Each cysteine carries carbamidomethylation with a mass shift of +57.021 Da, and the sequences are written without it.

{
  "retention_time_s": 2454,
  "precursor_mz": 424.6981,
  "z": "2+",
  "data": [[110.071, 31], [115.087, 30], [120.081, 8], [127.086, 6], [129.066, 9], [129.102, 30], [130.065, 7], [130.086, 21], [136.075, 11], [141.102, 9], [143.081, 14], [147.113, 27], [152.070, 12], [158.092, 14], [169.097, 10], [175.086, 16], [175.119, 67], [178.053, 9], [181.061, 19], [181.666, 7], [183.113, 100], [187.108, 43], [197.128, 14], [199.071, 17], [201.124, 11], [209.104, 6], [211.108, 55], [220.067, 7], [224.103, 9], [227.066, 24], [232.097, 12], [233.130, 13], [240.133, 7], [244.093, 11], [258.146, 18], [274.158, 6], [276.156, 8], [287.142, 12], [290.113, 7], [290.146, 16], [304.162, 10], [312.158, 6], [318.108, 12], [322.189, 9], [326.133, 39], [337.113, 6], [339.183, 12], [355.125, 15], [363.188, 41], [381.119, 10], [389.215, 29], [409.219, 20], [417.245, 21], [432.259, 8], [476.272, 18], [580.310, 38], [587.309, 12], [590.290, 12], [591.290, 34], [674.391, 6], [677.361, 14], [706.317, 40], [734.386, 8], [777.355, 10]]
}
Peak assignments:
y1 +R	175.119
y2 +D	290.146
y3 +V	389.215
y4 +W[+15.9949]	591.290
y5 +D	706.317
y6 +A	777.355
b2 +AA	143.081
y1-NH3	158.092
y4-H2O++	287.142
a2	115.087
What it could be:
  AADW[+15.9949]VDR 0.90
Calculated mass: 847.3824 Da
Explained intensity: 22%
Cleavages seen: 6 of 6
Protein: Inorganic pyrophosphatase (ppa, P9WI55)
Residues: 137-143
Protein's organism: Mycobacterium tuberculosis

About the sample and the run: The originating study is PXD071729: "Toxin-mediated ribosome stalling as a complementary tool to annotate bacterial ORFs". The sample derives from Mycobacterium tuberculosis H37Rv. The protease used was trypsin. Analysis was carried out on Orbitrap Eclipse.